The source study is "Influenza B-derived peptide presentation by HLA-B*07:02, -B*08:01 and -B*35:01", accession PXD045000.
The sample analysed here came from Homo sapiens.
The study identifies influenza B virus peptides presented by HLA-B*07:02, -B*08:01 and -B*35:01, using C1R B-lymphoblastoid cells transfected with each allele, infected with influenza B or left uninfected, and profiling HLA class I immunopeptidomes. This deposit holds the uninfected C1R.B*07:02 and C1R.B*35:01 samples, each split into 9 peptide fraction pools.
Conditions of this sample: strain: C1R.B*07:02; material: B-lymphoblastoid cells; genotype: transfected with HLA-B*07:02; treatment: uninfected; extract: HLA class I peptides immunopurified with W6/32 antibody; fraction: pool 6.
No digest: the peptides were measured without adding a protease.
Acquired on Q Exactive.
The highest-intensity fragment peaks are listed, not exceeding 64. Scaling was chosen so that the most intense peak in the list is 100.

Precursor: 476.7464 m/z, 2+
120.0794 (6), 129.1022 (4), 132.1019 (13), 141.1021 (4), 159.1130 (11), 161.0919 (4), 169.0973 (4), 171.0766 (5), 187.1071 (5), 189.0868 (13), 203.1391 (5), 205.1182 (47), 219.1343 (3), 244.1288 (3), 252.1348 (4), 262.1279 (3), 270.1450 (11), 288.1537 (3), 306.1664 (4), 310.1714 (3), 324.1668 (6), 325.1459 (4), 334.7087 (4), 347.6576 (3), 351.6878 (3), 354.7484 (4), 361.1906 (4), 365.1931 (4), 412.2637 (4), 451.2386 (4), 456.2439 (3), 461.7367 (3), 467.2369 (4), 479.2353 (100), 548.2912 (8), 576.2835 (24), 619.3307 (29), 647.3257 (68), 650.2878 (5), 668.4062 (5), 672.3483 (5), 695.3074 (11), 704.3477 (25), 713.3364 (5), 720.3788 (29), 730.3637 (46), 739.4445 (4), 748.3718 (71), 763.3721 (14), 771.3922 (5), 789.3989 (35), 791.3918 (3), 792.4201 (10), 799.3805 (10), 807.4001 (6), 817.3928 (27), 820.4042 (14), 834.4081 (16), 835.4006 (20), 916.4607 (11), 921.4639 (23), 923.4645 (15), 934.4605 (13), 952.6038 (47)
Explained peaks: 141.1021 is PA-CO internal | 161.0919 is TS-CO internal | 169.0973 is PA internal | 171.0766 is TS-H2O internal | 187.1071 is y2-H2O | 189.0868 is TS internal | 205.1182 is y2 | 252.1348 is PAT-H2O internal | 270.1450 is PAT internal | 288.1537 is y3-H2O | 306.1664 is y3 | 324.1668 is b6++ | 365.1931 is b3 | 451.2386 is a4 | 456.2439 is y5-H2O | 479.2353 is b4 | 548.2912 is a5 | 576.2835 is b5 | 619.3307 is a6 | 647.3257 is b6 | 720.3788 is a7 | 730.3637 is b7-H2O | 748.3718 is b7 | 817.3928 is b8-H2O | 835.4006 is b8
Suggested sequence: (pyro)-QPRNPATSV [0.99]
Mods: cyclisation to pyroglutamate on the N-terminus | Chemical formula: C40H65N13O14 | Theoretical neutral mass: 951.4774 Da | Mass error: +0.9 ppm | Bond coverage: 6 of 8 | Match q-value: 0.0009 | From protein: Activating molecule in BECN1-regulated autophagy protein 1 (AMBRA1, Q9C0C7) | Species: Homo sapiens | Order not shown by the fragments: Q1-R3